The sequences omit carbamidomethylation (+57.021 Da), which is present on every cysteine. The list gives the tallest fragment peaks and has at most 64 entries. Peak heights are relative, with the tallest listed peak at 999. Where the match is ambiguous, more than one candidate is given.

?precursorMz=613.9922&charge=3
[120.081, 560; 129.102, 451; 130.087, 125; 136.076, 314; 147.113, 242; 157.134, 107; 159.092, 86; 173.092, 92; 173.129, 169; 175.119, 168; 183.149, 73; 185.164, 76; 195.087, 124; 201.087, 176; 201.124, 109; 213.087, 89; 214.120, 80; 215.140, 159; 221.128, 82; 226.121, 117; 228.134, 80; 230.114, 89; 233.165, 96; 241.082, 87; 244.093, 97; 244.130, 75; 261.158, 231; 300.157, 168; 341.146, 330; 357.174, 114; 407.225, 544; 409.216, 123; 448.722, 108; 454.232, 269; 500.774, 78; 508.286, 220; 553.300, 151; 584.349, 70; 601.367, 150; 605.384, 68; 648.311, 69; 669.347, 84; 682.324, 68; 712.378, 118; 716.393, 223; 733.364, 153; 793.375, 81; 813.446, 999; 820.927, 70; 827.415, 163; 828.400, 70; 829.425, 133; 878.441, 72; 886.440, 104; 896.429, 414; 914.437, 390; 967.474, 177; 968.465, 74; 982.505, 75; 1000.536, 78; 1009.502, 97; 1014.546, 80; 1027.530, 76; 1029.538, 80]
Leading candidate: LTGHVGFDSLPDQLVNK
Probability correct: 99%
Modifications: none; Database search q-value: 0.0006; Neutral mass: 1838.955 Da; Residues the ladder does not order: L1-T2, G3-H4, G6-F7, Q13-V15
Peak labels: F immonium (120.081), y1-H2O (129.102), y1-NH3 (130.087), y1 (147.113), int SL-CO (173.129), int GH (195.087), int SL (201.124), int PD (213.087), int VN (214.120), b2 (215.140), int DQ (244.093), y2-NH3 (244.130), y2 (261.158), int PDQ (341.146), int DQL (357.174), y7^2 (407.225), b4 (409.216), b9-H2O^2 (448.722), int LPDQ (454.232), b5 (508.286), int PDQLV (553.300), y5-NH3 (584.349), y5 (601.367), b7 (712.378), y6 (716.393), y7 (813.446), b8 (827.415), a9 (886.440), b9-H2O (896.429), b9 (914.437), b10-H2O (1009.502), b10 (1027.530)

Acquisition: Experimental condition: organism: Turritopsis sp; material: early stolon; treatment: mechanical injury. Protein digestion was performed with trypsin. For these measurements the instrument was LTQ Orbitrap and fragmentation was done by HCD.